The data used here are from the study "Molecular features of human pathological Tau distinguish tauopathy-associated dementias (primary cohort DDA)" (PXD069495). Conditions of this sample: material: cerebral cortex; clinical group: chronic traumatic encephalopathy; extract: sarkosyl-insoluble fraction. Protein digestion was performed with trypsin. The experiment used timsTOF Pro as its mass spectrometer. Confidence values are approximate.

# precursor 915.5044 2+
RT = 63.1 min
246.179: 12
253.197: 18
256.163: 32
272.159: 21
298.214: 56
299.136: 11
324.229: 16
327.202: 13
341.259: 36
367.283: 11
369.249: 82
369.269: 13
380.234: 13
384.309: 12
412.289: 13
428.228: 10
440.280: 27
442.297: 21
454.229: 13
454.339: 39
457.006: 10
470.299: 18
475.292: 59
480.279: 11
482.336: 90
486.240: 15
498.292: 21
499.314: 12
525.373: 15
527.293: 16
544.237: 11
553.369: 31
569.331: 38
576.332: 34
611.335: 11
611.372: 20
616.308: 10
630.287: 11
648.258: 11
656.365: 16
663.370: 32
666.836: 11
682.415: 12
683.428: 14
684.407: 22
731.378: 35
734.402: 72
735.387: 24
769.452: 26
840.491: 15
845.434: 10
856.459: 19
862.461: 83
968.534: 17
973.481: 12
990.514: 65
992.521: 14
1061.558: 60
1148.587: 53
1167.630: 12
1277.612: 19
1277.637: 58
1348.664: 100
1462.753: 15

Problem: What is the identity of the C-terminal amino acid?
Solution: Lysine, i.e. K.

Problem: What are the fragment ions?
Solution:
internal-ALA 256.163
b3 298.214
b4 369.249
a5 454.339
y4 475.292
b5 482.336
a6 525.373
b6 553.369
y5 576.332
y6 663.370
b7 682.415
y14++ 731.378
y7 734.402
b8 769.452
b9 840.491
y8-NH3 845.434
y8 862.461
b10 968.534
y9-NH3 973.481
y9 990.514
y10 1061.558
y11 1148.587
b12 1167.630
y12 1277.637
y13 1348.664

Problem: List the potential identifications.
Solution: LALALAESAQQASTQSLK
Probability correct: 99%
Other candidates: n/a

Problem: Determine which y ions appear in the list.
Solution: y4, y5, y6, y7, y8, y9, y10, y11, y12, y13 and y14.

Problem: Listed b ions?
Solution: b3, b4, b5, b6, b7, b8, b9, b10 and b12.

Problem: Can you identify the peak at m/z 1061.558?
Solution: That's y10 at m/z 1061.558, in other words the last 10 residues (AQQASTQSLK), charge 1+.